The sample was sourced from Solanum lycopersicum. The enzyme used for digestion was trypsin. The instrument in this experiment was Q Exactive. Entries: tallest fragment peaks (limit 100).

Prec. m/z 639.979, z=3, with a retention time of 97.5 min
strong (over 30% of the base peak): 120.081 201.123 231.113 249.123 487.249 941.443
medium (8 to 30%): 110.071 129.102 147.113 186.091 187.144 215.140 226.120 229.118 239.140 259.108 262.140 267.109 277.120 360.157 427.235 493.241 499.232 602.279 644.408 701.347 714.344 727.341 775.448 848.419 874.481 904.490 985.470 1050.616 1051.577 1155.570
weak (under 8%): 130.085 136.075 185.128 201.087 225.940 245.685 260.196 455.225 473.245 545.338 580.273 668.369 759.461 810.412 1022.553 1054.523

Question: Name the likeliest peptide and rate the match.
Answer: EFTLAEIEHFVDPQDK
Match probability: 99%
Could also be: n/a

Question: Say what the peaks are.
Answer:
ion	m/z
immonium H	110.071
immonium F	120.081
y1-H2O+	129.102
y1-NH3+	130.085
y1+	147.113
int(LA)	185.128
int(TL-CO)	187.144
int(AE)	201.087
int(TL)	215.140
int(PQ)	226.120
a2+	249.123
b2-H2O+	259.108
y2+	262.140
int(EH)	267.109
b2+	277.120
b3-H2O+	360.157
b4-H2O+	473.245
y4+	487.249
y8++	493.241
int(HFVD)	499.232
y5+	602.279
y6+	701.347
y12++	714.344
y7+	848.419
y8+	985.470